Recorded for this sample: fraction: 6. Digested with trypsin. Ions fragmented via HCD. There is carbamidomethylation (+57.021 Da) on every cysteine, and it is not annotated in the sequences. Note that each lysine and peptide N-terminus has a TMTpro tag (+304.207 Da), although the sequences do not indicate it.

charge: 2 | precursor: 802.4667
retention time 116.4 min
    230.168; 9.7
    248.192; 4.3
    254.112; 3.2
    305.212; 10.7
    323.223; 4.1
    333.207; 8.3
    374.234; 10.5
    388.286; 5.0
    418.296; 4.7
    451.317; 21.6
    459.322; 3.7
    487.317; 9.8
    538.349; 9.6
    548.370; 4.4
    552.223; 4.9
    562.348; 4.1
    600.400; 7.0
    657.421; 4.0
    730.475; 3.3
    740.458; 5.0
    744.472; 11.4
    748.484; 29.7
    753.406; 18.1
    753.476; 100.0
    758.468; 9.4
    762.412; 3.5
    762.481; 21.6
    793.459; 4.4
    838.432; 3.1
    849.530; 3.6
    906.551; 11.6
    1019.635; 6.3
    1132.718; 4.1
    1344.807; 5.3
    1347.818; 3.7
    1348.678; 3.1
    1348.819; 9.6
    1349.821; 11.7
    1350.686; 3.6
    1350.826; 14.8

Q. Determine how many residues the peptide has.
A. The peptide is 9 residues long.

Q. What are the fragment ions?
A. 305.212 -> cleaved tag | 451.317 -> y1 | 487.317 -> b2-H3PO4 | 538.349 -> y2 | 600.400 -> b3-H3PO4 | 657.421 -> b4-H3PO4 | 730.475 -> y4-H2O | 748.484 -> y4 | 753.476 -> precursor-H3PO4 2+ | 758.468 -> b5-H3PO4 | 793.459 -> precursor-H2O 2+ | 838.432 -> b5-H2O | 849.530 -> y5 | 906.551 -> y6 | 1019.635 -> y7 | 1132.718 -> y8

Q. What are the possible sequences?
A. S[+79.9663]ILGTPLSK (prob. 0.99)